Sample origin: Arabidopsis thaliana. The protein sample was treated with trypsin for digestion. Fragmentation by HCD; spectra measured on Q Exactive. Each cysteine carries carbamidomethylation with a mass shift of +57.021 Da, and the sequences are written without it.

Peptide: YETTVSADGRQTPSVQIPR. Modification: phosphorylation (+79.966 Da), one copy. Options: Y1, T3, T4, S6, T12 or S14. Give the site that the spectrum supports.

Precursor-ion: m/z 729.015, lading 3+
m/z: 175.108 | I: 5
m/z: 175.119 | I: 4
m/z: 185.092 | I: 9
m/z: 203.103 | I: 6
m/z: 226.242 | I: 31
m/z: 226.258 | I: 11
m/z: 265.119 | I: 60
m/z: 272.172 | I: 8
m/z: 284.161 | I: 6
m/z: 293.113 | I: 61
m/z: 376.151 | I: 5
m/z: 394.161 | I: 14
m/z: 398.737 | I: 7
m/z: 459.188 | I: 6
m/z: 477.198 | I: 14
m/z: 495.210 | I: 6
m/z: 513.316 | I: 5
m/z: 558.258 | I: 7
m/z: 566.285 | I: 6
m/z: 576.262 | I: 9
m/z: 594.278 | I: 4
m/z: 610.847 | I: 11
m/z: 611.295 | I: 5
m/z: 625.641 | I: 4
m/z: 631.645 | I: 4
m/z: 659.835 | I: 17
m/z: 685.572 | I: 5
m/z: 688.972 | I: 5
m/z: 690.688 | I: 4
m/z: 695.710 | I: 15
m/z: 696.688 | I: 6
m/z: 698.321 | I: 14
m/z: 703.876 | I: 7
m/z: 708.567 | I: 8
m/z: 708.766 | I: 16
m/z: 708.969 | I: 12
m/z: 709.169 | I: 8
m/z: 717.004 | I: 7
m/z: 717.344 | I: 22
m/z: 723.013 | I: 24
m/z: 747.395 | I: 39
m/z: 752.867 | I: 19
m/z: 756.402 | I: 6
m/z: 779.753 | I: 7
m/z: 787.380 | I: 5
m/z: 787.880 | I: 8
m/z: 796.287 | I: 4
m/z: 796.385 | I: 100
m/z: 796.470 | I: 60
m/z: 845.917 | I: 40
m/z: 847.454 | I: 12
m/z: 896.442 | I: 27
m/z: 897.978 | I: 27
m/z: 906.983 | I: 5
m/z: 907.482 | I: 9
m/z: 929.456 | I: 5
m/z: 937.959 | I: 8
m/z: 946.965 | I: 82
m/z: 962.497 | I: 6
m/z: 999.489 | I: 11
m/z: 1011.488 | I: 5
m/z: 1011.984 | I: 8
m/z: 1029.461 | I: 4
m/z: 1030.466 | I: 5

y7(2+) at 398.737 and y7 at 796.470 will fit T12 but will not fit S14. For y11(2+) at 659.835, y12(2+) at 717.344 and y13(2+) at 752.867, T12 gives a match and placement on S6 gives none. The evidence from y12(2+) at 717.344, y14(2+) at 796.385 and y15(2+) at 845.917 fits T12 and not T4. Result: site T12, YETTVSADGRQT(+79.97)PSVQIPR.

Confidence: confident, 99%
Peak assignments: 175.108 (TT-CO internal), 175.119 (y1), 185.092 (PS internal), 203.103 (TT internal), 265.119 (a2), 272.172 (y2), 284.161 (PSV internal), 293.113 (b2), 376.151 (b3-H2O), 394.161 (b3), 398.737 (y7(2+)), 477.198 (b4-H2O), 495.210 (b4), 513.316 (y4), 566.285 (a5), 576.262 (b5-H2O), 594.278 (b5), 610.847 (y11-H3PO4(2+)), 631.645 (y17(3+)), 659.835 (y11(2+)), 703.876 (y13-H3PO4(2+)), 717.344 (y12(2+)), 723.013 (parent-H2O(3+)), 747.395 (y14-H3PO4(2+)), 752.867 (y13(2+)), 787.380 (y14-H2O(2+)), 787.880 (b15-H3PO4(2+)), 796.385 (y14(2+)), 796.470 (y7), 845.917 (y15(2+)), 847.454 (y16-H3PO4(2+)), 896.442 (y16(2+)), 897.978 (y17-H3PO4(2+)), 937.959 (y17-H2O(2+)), 946.965 (y17(2+)), 962.497 (y18-H3PO4(2+)), 1011.488 (y18(2+)), 1011.984 (y18(2+) 13C)